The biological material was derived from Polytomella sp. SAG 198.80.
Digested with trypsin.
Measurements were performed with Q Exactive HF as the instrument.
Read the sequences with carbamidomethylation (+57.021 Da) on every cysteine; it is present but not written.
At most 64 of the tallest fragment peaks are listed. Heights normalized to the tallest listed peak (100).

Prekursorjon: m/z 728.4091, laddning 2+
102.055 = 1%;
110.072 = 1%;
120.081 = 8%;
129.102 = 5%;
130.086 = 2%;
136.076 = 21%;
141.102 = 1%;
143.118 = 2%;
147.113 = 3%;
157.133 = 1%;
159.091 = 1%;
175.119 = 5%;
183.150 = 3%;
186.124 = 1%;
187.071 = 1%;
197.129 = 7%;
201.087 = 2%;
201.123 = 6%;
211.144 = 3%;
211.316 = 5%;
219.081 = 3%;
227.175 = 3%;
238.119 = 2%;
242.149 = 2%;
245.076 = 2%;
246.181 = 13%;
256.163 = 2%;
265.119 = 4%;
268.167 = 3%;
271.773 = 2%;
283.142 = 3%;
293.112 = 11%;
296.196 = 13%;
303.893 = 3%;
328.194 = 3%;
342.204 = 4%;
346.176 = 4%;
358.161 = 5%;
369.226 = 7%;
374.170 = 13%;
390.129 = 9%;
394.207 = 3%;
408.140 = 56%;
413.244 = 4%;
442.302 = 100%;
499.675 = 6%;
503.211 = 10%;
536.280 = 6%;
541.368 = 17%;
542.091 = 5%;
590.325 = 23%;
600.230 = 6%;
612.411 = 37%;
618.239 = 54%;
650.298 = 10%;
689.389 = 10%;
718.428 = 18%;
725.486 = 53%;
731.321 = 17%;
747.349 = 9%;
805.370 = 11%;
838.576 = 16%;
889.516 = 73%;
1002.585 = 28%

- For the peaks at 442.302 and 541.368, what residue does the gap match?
  The gap is 99.066, which matches valine (V), residue mass 99.068.

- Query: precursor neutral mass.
  Computed: 1454.804 Da. Method: (m/z − 1.00728) × 2.

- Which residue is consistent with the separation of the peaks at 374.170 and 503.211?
  The spacing comes out at 129.041. That corresponds to glutamate (E), residue mass 129.043.

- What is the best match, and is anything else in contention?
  {"[Gln->pyro-Glu]-QVYEDLLAVPVVK": 0.99}

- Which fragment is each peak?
  - y1, 147.11
- y2, 246.18
- y4, 442.30
- y5, 541.37
- y6, 612.41
- y7, 725.49
- y8, 838.58
- b3, 374.17
- b4, 503.21
- b5, 618.24
- b6, 731.32
- y1-H2O, 129.10
- y1-NH3, 130.09
- b5-H2O, 600.23
- a3, 346.18
- int. VP, 197.13
- int. LL, 227.18
- int. ED, 245.08
- int. YE-CO, 265.12
- int. AVP, 268.17
- int. YE, 293.11
- int. VPV, 296.20
- int. DLL, 342.20
- int. EDL, 358.16
- int. YED-H2O, 390.13
- int. YED, 408.14
- immonium E, 102.06
- immonium Y, 136.08

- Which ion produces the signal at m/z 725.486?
  The ion y7 accounts for m/z 725.486: the last 7 residues (LAVPVVK), charge 1+.

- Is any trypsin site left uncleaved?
  None were missed.

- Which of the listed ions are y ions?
  y1, y2, y4, y5, y6, y7 and y8.

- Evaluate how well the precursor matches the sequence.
  Against the calculated m/z of 728.4083, the error is +1.1 ppm.